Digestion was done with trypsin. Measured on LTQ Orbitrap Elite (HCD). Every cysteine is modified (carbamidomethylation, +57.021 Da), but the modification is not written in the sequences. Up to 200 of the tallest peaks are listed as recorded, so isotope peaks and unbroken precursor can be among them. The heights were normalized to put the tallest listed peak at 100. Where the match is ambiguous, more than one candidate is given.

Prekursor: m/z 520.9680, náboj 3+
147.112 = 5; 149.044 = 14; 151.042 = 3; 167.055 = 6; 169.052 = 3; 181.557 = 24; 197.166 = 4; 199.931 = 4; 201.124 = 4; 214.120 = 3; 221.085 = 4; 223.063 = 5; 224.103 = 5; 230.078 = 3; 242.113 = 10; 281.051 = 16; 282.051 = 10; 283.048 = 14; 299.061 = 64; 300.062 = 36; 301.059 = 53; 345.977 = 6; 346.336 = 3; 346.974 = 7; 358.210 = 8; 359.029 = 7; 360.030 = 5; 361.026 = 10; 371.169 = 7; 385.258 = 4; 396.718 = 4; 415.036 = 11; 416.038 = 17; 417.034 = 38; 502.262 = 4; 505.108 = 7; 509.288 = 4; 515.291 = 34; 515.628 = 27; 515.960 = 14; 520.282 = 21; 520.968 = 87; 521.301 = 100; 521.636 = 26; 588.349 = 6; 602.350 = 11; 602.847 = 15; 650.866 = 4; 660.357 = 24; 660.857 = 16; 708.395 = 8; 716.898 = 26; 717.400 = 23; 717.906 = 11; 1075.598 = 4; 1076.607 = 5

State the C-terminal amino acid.
It is lysine (K).

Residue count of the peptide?
It contains 13 residues.

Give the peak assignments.
147.112 = y1, 358.210 = y3, 509.288 = b8²⁺, 515.291 = prec-NH3³⁺, 515.628 = prec-NH3³⁺ 13C, 515.960 = prec-NH3³⁺ 13C2, 520.968 = prec³⁺, 521.301 = prec³⁺ 13C, 521.636 = prec³⁺ 13C2, 602.350 = b10²⁺, 602.847 = y10²⁺, 650.866 = b11²⁺, 660.357 = y11²⁺, 660.857 = y11²⁺ 13C, 708.395 = y12-NH3²⁺, 716.898 = y12²⁺, 717.400 = y12²⁺ 13C, 717.906 = y12²⁺ 13C2

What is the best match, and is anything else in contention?
KLDFLRPFSVPNK [very high, 99%]

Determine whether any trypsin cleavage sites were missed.
n = 1; after K1.

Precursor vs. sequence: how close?
m/z calculated: 520.9681. Resulting error: -0.1 ppm.

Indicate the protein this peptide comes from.
Proteasome subunit beta type-7 (Psmb7, P70195), residues 225 to 237.

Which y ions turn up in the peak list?
y1, y3, y10, y11 and y12.